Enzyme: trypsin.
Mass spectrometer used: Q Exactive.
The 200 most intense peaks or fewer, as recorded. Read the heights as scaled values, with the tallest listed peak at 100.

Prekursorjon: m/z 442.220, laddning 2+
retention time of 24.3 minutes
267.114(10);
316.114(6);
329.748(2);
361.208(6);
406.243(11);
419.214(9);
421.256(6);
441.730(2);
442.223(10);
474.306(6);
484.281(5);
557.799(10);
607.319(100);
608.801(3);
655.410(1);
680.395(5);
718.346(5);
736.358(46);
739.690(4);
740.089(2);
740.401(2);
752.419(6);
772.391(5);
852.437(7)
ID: FEGEFVR
Confidence in the match: highly likely
Mods: none | Share of listed intensity explained: 60% | Bonds covered: 3 of 6 | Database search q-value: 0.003 | Organism: Chlamydomonas reinhardtii | Neutral mass: 882.425 Da | Residues the ladder does not order: G3-E4, F5-R7
Annotated peaks: 316.11 -> internal EGE, 421.26 -> y3, 607.32 -> y5, 718.35 -> y6-H2O, 736.36 -> y6